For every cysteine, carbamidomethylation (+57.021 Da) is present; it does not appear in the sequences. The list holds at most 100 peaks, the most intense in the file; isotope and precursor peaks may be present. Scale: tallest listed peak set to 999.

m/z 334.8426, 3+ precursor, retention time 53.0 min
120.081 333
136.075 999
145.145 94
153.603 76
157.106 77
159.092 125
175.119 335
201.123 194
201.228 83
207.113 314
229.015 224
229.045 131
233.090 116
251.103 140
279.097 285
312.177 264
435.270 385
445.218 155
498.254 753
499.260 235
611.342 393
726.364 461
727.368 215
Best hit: IYDIWHR - high, 99%
Mods: none
Bond coverage: 6 of 6
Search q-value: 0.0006
Stretches of unproven order: none
Assigned peaks: 136.075 (imm. Y), 498.254 (y3), 726.364 (y5), 611.342 (y4), 175.119 (y1), 279.097 (internal-YD), 312.177 (y2), 499.260 (y3 iso1), 727.368 (y5 iso1), 445.218 (y6++), 251.103 (internal-YD-CO), 159.092 (imm. W)

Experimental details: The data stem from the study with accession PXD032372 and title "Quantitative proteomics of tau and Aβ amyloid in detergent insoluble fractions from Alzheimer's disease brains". Sample source (organism): Homo sapiens. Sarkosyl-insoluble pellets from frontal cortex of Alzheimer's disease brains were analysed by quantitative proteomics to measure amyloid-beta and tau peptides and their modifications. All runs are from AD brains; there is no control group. The sample: material: frontal cortex; clinical group: Alzheimer's disease. The proteins were cleaved with trypsin. Instrument = Orbitrap Eclipse; fragmentation = HCD.